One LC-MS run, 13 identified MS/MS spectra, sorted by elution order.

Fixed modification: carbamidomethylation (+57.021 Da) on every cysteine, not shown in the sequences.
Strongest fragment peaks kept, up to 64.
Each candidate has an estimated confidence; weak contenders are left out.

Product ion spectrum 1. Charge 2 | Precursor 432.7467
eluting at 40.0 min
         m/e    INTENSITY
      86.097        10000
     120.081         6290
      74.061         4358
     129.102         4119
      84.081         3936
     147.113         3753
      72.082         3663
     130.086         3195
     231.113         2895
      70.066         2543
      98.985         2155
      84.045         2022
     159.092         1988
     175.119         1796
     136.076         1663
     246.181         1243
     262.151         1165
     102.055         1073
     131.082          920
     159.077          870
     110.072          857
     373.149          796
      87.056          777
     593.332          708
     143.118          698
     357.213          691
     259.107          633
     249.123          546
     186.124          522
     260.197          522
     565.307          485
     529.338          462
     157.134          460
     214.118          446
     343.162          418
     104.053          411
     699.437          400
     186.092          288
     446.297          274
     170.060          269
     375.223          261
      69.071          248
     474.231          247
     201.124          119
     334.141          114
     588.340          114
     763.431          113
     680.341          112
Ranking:
  TGLM[Oxidation]SVIK, firm, 99%
Chemical formula: C37H69N9O12S
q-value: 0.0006
Measured neutral mass: 863.479 Da
Order not fixed by the main ion series: S5-V6
Assigned peaks:
147.113	y1
260.197	y2
446.297	y4
593.332	y5
763.431	y7
159.077	b2
129.102	y1-H2O
130.086	y1-NH3
529.338	y5-CH4SO
699.437	y7-CH4SO
74.061	a1
131.082	a2
334.141	internal M[Oxidation]SV
72.082	Imm-V
84.081	Imm-K-NH3
86.097	Imm-L/I
104.053	Imm-M

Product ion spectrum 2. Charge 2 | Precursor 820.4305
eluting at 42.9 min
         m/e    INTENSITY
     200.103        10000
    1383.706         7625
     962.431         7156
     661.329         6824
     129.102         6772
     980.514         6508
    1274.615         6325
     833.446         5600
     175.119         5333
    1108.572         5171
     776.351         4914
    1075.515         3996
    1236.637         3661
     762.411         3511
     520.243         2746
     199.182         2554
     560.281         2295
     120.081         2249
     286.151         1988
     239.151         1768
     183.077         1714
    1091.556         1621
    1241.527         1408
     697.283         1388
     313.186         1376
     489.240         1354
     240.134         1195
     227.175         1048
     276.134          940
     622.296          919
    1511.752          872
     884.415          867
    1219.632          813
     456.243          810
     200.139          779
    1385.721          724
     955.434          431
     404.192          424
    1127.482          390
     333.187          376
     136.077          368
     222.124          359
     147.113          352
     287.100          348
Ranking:
  KQFQQFASQTIASR, firm, 99%
Chemical formula: C72H114N22O22
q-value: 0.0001
Measured neutral mass: 1638.846 Da
Order not fixed by the main ion series: S8-I11, A12-S13
Assigned peaks:
175.119	y1
333.187	y3
762.411	y7
833.446	y8
980.514	y9
1108.572	y10
1236.637	y11
1383.706	y12
1511.752	y13
1091.556	y10-NH3
239.151	b2-H2O
240.134	b2-NH3
1075.515	b9-H2O
276.134	internal QF
404.192	internal QFQ
120.081	Imm-F

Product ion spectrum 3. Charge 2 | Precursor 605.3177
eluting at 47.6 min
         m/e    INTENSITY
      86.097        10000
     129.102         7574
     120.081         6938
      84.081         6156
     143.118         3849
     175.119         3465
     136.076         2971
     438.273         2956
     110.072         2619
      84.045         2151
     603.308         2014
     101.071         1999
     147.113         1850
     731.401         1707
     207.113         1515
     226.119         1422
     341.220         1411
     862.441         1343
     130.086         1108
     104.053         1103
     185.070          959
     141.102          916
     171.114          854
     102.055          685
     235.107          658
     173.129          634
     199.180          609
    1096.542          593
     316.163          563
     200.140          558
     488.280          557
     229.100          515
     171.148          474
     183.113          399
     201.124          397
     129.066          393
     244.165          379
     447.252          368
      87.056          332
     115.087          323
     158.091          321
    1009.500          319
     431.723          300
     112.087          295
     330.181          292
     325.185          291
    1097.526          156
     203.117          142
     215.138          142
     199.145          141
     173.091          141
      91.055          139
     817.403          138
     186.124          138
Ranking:
  ISFMKDELAR, firm, 99%
Chemical formula: C53H88N14O16S
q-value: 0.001
Measured neutral mass: 1208.621 Da
Order not fixed by the main ion series: E7-A9
Assigned peaks:
175.119	y1
488.280	y4
603.308	y5
731.401	y6
862.441	y7
431.723	y7²⁺
1009.500	y8
1096.542	y9
201.124	b2
158.091	y1-NH3
183.113	b2-H2O
330.181	b3-H2O
173.129	a2
84.045	Imm-E-H2O
84.081	Imm-K-NH3
86.097	Imm-L/I
102.055	Imm-E
104.053	Imm-M
112.087	Imm-R-NH3
120.081	Imm-F

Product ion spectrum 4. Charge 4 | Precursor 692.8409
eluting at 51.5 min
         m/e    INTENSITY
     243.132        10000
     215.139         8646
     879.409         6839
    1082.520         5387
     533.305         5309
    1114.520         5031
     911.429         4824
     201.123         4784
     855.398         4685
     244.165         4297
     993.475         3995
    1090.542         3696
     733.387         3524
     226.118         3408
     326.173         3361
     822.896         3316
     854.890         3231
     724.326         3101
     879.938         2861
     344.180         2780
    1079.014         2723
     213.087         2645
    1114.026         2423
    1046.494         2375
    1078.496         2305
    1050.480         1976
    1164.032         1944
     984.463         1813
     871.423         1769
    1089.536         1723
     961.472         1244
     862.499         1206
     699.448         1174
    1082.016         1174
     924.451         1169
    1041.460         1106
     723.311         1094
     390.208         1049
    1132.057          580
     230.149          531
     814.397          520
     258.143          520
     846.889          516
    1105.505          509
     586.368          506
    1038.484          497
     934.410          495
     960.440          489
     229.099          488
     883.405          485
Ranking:
  IETVVAGNYLEM[Oxidation]EREEENISGNKK, good, 90%
Chemical formula: C116H190N32O44S
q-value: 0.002
Protein: Auxin transporter-like protein 3 (LAX3, Q9CA25)
Residues: 6-29
Measured neutral mass: 2767.334 Da
Order not fixed by the main ion series: I1-E2, G7-Y9, E11-I19, S20-K24
Assigned peaks:
533.305	y5
854.890	y14²⁺
911.429	y15²⁺
1078.496	y18²⁺
1114.026	y19²⁺
243.132	b2
344.180	b3
822.896	y14-CH4SO²⁺
1041.460	y17-NH3²⁺
1046.494	y18-CH4SO²⁺
1082.016	y19-CH4SO²⁺
1105.505	y19-NH3²⁺
326.173	b3-H2O
215.139	a2
258.143	internal ISG
855.398	y14²⁺ iso1
1114.520	y19²⁺ iso1

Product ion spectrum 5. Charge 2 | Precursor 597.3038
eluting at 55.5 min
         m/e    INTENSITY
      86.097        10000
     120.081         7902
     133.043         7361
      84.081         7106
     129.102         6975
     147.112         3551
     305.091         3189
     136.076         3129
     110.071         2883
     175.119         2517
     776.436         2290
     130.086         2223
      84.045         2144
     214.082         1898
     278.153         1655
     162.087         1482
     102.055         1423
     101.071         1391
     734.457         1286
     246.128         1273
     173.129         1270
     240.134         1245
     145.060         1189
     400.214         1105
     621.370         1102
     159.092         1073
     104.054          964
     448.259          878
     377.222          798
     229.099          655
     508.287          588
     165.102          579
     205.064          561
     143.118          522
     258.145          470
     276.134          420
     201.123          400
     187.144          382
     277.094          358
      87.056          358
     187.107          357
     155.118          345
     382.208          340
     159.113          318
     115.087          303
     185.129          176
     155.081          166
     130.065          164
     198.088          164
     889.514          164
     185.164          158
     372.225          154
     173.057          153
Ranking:
  SGCLGSALAVMK, firm, 99%
Chemical formula: C49H88N14O16S2
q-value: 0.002
Measured neutral mass: 1192.593 Da
Order not fixed by the main ion series: S1-G2, G5-L8
Assigned peaks:
147.112	y1
278.153	y2
377.222	y3
448.259	y4
776.436	y8
889.514	y9
145.060	b2
305.091	b3
129.102	y1-H2O
130.086	y1-NH3
277.094	a3
240.134	internal LGS-H2O
258.145	internal LGS
84.081	Imm-K-NH3
86.097	Imm-L/I
104.054	Imm-M
133.043	Imm-C(cam)

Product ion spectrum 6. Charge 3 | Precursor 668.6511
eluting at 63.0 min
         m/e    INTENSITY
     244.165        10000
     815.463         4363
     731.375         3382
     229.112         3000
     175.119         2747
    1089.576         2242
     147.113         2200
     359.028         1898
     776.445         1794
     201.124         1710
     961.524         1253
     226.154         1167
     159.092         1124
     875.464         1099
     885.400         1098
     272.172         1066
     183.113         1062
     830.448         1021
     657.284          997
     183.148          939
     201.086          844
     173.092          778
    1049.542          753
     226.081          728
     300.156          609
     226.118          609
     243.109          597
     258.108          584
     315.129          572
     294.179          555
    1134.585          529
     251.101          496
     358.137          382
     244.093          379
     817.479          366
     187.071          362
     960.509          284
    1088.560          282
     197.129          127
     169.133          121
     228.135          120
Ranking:
  VENQDAIDAAM[Oxidation]VGMLADPK, good, 90%
Chemical formula: C83H138N22O31S2
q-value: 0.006
Measured neutral mass: 2002.931 Da
Order not fixed by the main ion series: V1-A6, I7-D8, A9-M11, G13-D17
Assigned peaks:
147.113	y1
244.165	y2
731.375	y7
830.448	y8
657.284	b6
885.400	b8
226.154	y2-H2O
201.124	a2
258.108	internal DAA
300.156	internal DAI
315.129	internal QDA
358.137	internal NQD

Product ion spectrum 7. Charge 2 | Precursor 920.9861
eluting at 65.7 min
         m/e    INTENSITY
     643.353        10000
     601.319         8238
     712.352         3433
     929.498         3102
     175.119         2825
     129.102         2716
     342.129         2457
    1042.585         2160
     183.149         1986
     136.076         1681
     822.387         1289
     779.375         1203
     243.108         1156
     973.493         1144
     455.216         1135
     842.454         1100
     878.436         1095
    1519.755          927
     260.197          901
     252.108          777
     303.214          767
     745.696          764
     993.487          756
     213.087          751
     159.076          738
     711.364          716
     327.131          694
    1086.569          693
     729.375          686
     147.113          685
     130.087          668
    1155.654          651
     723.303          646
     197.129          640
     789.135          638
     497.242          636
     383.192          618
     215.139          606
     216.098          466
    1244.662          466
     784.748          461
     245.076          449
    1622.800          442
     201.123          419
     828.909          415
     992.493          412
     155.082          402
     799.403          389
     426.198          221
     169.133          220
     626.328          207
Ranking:
  TGVGENQLISIQPDELK, firm, 99%
Chemical formula: C79H133N21O29
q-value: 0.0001
Protein: Vesicle-associated protein 2-1 (PVA21, Q9LVU1)
Residues: 2-18
Measured neutral mass: 1839.958 Da
Order not fixed by the main ion series: T1-G2, V3-Q7, P13-E15
Assigned peaks:
147.113	y1
260.197	y2
601.319	y5
729.375	y6
842.454	y7
929.498	y8
1042.585	y9
1155.654	y10
159.076	b2
799.403	b8
129.102	y1-H2O
130.087	y1-NH3
711.364	y6-H2O
712.352	y6-NH3
426.198	b5-H2O
342.129	internal PDE
455.216	internal PDEL

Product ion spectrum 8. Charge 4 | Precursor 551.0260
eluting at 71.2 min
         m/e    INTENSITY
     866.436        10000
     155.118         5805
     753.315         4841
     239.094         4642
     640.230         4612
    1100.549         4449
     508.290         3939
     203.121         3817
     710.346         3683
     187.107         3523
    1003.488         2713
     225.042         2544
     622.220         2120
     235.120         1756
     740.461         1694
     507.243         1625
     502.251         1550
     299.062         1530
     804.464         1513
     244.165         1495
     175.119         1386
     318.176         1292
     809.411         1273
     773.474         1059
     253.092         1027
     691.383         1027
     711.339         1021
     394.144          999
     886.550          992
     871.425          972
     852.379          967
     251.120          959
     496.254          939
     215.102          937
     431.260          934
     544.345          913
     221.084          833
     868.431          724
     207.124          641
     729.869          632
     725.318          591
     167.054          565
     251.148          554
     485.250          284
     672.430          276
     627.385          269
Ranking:
  VMFDLHSTGLPHGVSDVFSR, good, 90%
Chemical formula: C98H149N27O29S
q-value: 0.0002
Protein: PRA1 family protein F4 (PRA1F4, Q9LIC7)
Residues: 41-60
Measured neutral mass: 2200.075 Da
Order not fixed by the main ion series: V1-H6, S7-L10, S15-D16, V17-S19
Assigned peaks:
175.119	y1
508.290	y4
710.346	y6
809.411	y7
866.436	y8
1003.488	y9
502.251	y9²⁺
1100.549	y10
729.869	y14²⁺
203.121	a2
394.144	internal MFD

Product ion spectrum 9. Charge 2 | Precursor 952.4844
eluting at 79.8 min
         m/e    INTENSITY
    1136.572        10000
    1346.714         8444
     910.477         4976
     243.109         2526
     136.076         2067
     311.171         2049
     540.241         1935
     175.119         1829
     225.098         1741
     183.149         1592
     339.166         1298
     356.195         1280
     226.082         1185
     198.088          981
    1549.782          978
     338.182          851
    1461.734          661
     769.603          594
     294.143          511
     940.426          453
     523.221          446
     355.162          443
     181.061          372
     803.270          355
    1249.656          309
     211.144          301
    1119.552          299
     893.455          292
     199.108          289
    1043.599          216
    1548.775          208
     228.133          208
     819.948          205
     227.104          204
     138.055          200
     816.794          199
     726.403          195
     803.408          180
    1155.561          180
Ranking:
  QNISDPIPEPSGFLSFR, firm, 99%
Chemical formula: C86H130N22O27
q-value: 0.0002
Measured neutral mass: 1902.954 Da
Order not fixed by the main ion series: Q1-N2, P8-E9, P10-S11, G12-F16
Assigned peaks:
175.119	y1
726.403	y6
910.477	y8
1136.572	y10
1249.656	y11
1346.714	y12
1461.734	y13
1548.775	y14
243.109	b2
356.195	b3
893.455	y8-NH3
1119.552	y10-NH3
225.098	b2-H2O
226.082	b2-NH3
338.182	b3-H2O
339.166	b3-NH3
540.241	b5-H2O
183.149	internal PI-CO
199.108	internal PE-CO
211.144	internal PI
227.104	internal PE
228.133	internal NI

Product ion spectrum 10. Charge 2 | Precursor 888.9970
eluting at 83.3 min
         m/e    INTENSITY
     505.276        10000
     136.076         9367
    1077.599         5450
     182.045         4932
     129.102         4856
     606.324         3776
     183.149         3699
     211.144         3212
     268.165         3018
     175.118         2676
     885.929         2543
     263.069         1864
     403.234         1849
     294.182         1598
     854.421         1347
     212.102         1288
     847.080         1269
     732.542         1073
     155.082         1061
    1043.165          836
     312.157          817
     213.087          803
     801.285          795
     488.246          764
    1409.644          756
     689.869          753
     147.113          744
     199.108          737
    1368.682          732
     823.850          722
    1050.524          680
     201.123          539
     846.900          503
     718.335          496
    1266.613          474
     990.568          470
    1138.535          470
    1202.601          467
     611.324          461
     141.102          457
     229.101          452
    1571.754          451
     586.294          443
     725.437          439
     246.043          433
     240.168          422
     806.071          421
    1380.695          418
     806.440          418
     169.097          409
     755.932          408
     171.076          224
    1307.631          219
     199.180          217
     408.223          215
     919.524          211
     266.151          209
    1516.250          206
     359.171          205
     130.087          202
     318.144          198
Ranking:
  GVYGPLISAITVTPNFK, firm, 99%
Chemical formula: C84H133N19O23
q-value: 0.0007
Measured neutral mass: 1775.979 Da
Order not fixed by the main ion series: G1-I7, T11-V12
Assigned peaks:
147.113	y1
294.182	y2
408.223	y3
505.276	y4
606.324	y5
806.440	y7
919.524	y8
990.568	y9
1077.599	y10
130.087	y1-NH3
488.246	y4-NH3
359.171	b4-H2O
129.102	a2
155.082	internal GP
183.149	internal PL-CO
199.108	internal TP
201.123	internal IS
211.144	internal PL
212.102	internal PN
268.165	internal GPL
318.144	internal YGP
136.076	Imm-Y

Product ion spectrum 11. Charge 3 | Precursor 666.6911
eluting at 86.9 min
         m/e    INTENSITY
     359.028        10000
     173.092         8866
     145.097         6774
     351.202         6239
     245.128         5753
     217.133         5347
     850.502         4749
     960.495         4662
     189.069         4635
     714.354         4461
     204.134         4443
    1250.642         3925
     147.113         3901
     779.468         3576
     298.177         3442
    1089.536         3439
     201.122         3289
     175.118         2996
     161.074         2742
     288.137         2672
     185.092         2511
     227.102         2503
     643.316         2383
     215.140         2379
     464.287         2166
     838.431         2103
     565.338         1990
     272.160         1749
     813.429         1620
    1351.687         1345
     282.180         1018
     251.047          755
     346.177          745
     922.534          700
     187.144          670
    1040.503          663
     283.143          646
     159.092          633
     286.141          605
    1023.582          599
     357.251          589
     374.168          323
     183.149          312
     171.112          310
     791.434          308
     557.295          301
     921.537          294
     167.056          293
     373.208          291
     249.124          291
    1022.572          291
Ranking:
  TAVTTTLAGCTAALTTLFGK, firm, 99%
Chemical formula: C87H148N22O29S
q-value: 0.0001
Measured neutral mass: 1997.051 Da
Order not fixed by the main ion series: T1-A2, T5-T11, L14-T15
Assigned peaks:
147.113	y1
204.134	y2
351.202	y3
464.287	y4
565.338	y5
779.468	y7
850.502	y8
921.537	y9
813.429	y16²⁺
173.092	b2
272.160	b3
373.208	b4
557.295	b6-H2O
145.097	a2

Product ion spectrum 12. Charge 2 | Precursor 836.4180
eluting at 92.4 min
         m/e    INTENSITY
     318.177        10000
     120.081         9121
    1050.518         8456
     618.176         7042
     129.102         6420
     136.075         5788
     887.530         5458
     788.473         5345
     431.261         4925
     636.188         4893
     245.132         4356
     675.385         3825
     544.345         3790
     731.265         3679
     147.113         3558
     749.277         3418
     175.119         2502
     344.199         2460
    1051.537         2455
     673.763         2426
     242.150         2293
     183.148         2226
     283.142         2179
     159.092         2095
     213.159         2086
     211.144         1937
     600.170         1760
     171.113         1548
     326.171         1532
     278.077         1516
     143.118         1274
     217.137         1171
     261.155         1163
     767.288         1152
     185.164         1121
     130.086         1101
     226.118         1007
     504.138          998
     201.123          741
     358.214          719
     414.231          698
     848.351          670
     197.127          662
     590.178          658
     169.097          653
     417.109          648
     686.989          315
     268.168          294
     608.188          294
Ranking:
  QHANANM[Oxidation]TIMLIGNK, firm, 99%
Chemical formula: C69H118N22O22S2
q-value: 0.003
Protein: Ras-related protein RABB1c (RABB1C, P92963)
Residues: 106-120
Measured neutral mass: 1670.821 Da
Order not fixed by the main ion series: Q1-T8
Assigned peaks:
147.113	y1
261.155	y2
318.177	y3
431.261	y4
544.345	y5
675.385	y6
788.473	y7
129.102	y1-H2O
130.086	y1-NH3
414.231	y4-NH3
358.214	internal IML

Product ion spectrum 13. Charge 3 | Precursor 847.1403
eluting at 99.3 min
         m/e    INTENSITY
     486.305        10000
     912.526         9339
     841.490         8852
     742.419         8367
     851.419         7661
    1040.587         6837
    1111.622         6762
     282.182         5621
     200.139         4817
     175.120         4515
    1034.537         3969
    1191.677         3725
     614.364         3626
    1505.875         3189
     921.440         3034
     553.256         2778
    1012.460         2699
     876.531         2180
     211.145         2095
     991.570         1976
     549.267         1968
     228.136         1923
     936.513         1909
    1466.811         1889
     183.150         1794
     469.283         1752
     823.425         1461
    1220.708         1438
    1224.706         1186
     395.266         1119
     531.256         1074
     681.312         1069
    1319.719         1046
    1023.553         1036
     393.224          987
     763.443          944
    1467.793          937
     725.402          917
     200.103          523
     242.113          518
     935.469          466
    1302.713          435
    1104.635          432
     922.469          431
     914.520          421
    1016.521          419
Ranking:
  VAGSYAVCLIPALLAQAVQQPLTR, firm, 99%
Chemical formula: C114H191N31O32S
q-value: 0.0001
Measured neutral mass: 2538.399 Da
Order not fixed by the main ion series: V1-G3, S4-A6, V7-I10, P11-L13, P21-T23
Assigned peaks:
175.120	y1
486.305	y4
614.364	y5
742.419	y6
841.490	y7
912.526	y8
1040.587	y9
1111.622	y10
1224.706	y11
1505.875	y14
228.136	b3
549.267	b6
1034.537	b10
469.283	y4-NH3
725.402	y6-NH3
1023.553	y9-NH3
531.256	b6-H2O
1016.521	b10-H2O
200.139	a3
183.150	internal IP-CO
200.103	internal AQ
211.145	internal IP
282.182	internal IPA
395.266	internal LIPA

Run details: The sample analysed here came from Arabidopsis thaliana. For digestion, trypsin was used. Mass spectrometer: Q Exactive.